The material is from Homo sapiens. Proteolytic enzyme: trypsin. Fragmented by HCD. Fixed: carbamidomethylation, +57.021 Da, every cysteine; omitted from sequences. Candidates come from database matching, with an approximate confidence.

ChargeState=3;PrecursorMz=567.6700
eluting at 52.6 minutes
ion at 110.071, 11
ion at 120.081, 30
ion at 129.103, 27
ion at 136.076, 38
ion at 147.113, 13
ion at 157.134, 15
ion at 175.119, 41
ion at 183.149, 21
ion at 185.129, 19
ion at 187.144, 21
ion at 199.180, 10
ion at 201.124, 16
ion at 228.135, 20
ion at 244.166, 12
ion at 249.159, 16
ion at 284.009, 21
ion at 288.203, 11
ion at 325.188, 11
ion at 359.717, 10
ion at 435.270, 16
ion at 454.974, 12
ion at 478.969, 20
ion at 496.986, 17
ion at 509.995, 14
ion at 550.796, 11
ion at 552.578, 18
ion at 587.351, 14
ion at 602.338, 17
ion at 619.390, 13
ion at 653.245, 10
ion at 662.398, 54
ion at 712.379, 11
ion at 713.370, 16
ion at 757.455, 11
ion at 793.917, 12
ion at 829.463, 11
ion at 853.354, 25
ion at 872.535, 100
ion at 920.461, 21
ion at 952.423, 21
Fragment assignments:
y1 +R 175.119
y3 +IF 435.270
y5 +NL 662.398
y7 +PI 872.535
b2 +VQ 228.135
b5 +KVM[Oxidation] 602.338
b7 +VQ 829.463
int(VQP) 325.188
F immonium 120.081
First choice: VQKVM[Oxidation]VQPINLIFR
How sure: good
Mods: oxidation on M5; Calculated mass: 1699.9807 Da; Mass error: +4.4 ppm; Share of listed intensity explained: 37%; Cleavages seen: 6 of 13; Taxon: Homo sapiens